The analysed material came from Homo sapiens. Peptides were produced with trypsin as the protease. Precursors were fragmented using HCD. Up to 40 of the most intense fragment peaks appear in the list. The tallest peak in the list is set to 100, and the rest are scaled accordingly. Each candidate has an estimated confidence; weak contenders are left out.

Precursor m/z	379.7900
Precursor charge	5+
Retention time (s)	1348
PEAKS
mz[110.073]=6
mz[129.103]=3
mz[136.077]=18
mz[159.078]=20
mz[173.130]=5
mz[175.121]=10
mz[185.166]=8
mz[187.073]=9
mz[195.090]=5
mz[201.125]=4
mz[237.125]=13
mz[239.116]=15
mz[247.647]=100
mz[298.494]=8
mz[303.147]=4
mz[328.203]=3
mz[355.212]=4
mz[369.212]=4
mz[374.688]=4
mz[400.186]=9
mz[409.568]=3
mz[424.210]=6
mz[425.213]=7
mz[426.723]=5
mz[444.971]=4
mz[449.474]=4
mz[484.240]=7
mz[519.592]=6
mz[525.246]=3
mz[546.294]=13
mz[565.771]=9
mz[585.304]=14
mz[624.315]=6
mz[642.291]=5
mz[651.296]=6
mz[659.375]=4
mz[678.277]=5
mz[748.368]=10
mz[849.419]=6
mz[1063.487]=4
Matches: {"[Acetyl]-VTHTGQVYDDKDYRR": 0.90}
Modifications: acetylation on the N-terminus | Chemical formula: C81H123N25O28 | Intensity explained: 55% | Cleavages seen: 6 of 14 | Species: Homo sapiens | Residues the ladder does not order: V1-V7, K11-D12, Y13-R14
Peak labels: 247.647 is y3(2+) | 159.078 is TG internal | 136.077 is imm(Y) | 239.116 is TH internal | 175.121 is y1 | 748.368 is b7-NH3 | 565.771 is y8(2+) | 484.240 is y7(2+) | 110.073 is imm(H) | 426.723 is y6(2+) | 374.688 is b7-NH3(2+) | 369.212 is y5(2+)